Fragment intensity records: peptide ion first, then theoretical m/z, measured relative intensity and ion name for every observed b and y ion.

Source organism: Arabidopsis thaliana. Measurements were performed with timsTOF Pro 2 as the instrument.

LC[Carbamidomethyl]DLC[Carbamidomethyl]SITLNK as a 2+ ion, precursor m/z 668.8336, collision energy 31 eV
[475.287]=999 y(4)
[389.149]=990 b(3)
[588.372]=911 y(5)
[502.233]=601 b(4)
[675.404]=601 y(6)
[948.518]=504 y(8)
[835.434]=486 y(7)
[1063.545]=469 y(9)
[749.296]=433 b(6)

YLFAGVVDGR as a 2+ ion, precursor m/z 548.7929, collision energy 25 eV
[602.326]=999 y(6)
[545.304]=718 y(5)
[347.167]=672 y(3)
[820.431]=545 y(8)
[673.363]=511 y(7)
[552.282]=482 b(5)
[933.515]=448 y(9)
[424.223]=390 b(3)
[446.236]=344 y(4)

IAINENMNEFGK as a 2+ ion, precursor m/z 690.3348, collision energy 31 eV
[968.414]=999 y(8)
[839.372]=960 y(7)
[298.213]=862 b(3)
[1195.541]=735 y(10)
[1082.457]=715 y(9)
[1176.535]=548 b(10)
[725.329]=529 y(6)
[480.245]=480 y(4)
[594.288]=401 y(5)
[1266.578]=88 y(11)

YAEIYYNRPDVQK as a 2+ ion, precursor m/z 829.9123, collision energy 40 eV
[856.464]=999 y(7)
[803.361]=966 b(6)
[477.234]=836 b(4)
[586.320]=815 y(5)
[364.150]=803 b(3)
[374.240]=760 y(3)
[1019.527]=749 y(8)
[1182.590]=749 y(9)

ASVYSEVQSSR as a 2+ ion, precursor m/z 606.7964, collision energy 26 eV
[955.448]=999 y(8)
[477.242]=701 y(4)
[705.353]=604 y(6)
[258.145]=572 b(3)
[864.410]=532 b(8)
[792.385]=512 y(7)
[421.208]=443 b(4)
[508.240]=443 b(5)
[637.283]=395 b(6)
[576.310]=294 y(5)
[349.183]=181 y(3)

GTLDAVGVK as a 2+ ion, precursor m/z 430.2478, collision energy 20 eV
[473.308]=999 y(5)
[588.335]=972 y(6)
[402.271]=917 y(4)
[713.383]=917 b(8)
[557.293]=881 b(6)
[701.419]=799 y(7)
[303.203]=763 y(3)
[614.314]=545 b(7)

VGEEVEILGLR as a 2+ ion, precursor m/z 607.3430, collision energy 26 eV
[514.251]=999 b(5)
[700.435]=987 y(6)
[345.224]=762 y(3)
[799.504]=727 y(7)
[571.393]=721 y(5)
[643.293]=639 b(6)
[756.377]=627 b(7)
[928.546]=538 y(8)
[1114.610]=408 y(10)
[415.182]=301 b(4)
[458.309]=242 y(4)
[1057.589]=207 y(9)

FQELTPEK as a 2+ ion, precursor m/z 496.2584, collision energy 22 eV
[373.208]=999 y(3)
[619.309]=873 b(5)
[844.441]=601 y(7)
[845.404]=545 b(7)
[716.361]=524 b(6)
[474.256]=468 y(4)
[716.383]=447 y(6)
[587.340]=405 y(5)

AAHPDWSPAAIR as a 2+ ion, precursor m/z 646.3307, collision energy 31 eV
[1012.521]=999 y(9)
[280.140]=711 b(3)
[527.330]=425 y(5)
[492.220]=288 b(5)
[614.362]=242 y(6)
[765.331]=240 b(7)
[915.468]=210 y(8)
[678.299]=202 b(6)
[800.441]=178 y(7)

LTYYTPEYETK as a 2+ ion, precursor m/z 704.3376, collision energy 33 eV
[541.266]=999 b(4)
[669.309]=655 y(5)
[377.203]=581 y(3)
[868.409]=543 b(7)
[378.202]=534 b(3)
[642.313]=520 b(5)
[766.362]=516 y(6)
[1193.536]=474 y(9)
[867.409]=446 y(7)
[1030.473]=353 y(8)
[1031.472]=307 b(8)
[739.366]=228 b(6)
[540.266]=125 y(4)